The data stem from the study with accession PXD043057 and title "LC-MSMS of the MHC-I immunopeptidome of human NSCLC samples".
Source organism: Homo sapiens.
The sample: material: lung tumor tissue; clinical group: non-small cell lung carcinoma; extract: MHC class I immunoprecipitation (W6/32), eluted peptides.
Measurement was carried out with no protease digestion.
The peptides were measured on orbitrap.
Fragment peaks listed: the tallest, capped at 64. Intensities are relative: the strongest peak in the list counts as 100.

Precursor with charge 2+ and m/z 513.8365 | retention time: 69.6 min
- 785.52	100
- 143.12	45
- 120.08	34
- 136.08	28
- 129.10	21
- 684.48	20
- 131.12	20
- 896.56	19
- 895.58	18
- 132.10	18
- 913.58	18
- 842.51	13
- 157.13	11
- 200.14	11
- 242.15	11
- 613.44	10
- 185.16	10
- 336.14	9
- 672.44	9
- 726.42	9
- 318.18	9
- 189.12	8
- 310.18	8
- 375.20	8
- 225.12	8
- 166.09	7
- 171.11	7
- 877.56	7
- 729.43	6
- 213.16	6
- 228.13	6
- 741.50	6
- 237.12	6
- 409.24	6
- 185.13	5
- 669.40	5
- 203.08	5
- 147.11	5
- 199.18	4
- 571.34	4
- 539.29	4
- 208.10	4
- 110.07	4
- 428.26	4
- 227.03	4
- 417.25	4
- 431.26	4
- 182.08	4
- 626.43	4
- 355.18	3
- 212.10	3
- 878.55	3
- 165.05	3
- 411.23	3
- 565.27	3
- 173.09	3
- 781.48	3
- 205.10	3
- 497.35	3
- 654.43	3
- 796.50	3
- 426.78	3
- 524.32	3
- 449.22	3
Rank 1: IQTAVRLLL (confidence 0.99)
Modifications: none; Elemental formula: C47H87N13O12; Precursor error: -1.2 ppm; Bonds covered: 6 of 8; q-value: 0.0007; Observed mass: 1025.658 Da; Residues whose order the peaks leave open: V5-R6
Assigned peaks: {"132.10": "y1", "225.12": "b2-NH3", "242.15": "b2", "428.26": "internal-TAVR", "497.35": "y4-NH3", "613.44": "y5", "669.40": "b6", "684.48": "y6", "785.52": "y7", "877.56": "b8-H2O", "878.55": "b8-NH3", "895.58": "b8", "896.56": "y8-NH3", "913.58": "y8"}